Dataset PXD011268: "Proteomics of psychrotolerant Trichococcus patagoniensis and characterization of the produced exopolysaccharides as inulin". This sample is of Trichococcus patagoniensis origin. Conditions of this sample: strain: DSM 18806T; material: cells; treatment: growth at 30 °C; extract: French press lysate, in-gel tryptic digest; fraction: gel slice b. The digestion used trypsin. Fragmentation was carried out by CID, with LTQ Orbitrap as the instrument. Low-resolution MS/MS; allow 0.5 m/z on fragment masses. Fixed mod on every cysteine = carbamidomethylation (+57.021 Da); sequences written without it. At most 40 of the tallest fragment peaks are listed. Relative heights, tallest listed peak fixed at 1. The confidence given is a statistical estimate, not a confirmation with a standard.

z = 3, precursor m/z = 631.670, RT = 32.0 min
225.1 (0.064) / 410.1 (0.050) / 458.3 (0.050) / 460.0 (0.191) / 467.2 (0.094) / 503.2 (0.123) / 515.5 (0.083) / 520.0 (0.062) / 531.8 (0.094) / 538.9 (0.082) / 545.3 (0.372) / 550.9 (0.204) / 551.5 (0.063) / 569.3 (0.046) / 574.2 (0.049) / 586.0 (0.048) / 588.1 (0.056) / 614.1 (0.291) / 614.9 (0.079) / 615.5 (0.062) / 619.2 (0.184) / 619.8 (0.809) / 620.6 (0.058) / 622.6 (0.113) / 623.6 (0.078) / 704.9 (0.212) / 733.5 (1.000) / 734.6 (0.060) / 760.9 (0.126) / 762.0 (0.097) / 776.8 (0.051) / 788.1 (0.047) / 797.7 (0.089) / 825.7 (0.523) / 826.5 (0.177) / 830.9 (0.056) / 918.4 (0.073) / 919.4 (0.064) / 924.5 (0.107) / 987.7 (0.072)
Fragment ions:
  467.2 y3
  918.4 y7
  460.0 y7(2+)
  733.5 y12(2+)
  797.7 y13(2+)
  825.7 y14(2+)
  550.9 y14(3+)
  622.6 y10-H2O(2+)
  225.1 b2-H2O
  614.1 b6-H2O
  704.9 y11(2+) or b13-H2O(2+)
Putative IDs:
* EIGQGFNTQPIKLEYR 0.90
Modified residues: none; Chemical formula: C85H133N23O26; Monoisotopic mass: 1891.9792 Da; Cleavages seen: 5 of 15; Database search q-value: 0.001; From protein: Glucose-6-phosphate 1-dehydrogenase (zwf, A0A2T5IIY8); Location: 391-406; Protein's organism: Trichococcus patagoniensis; Neutral mass: 1891.988 Da; Stretches of unproven order: E1-I2, G5-Q9, P10-L13, E14-R16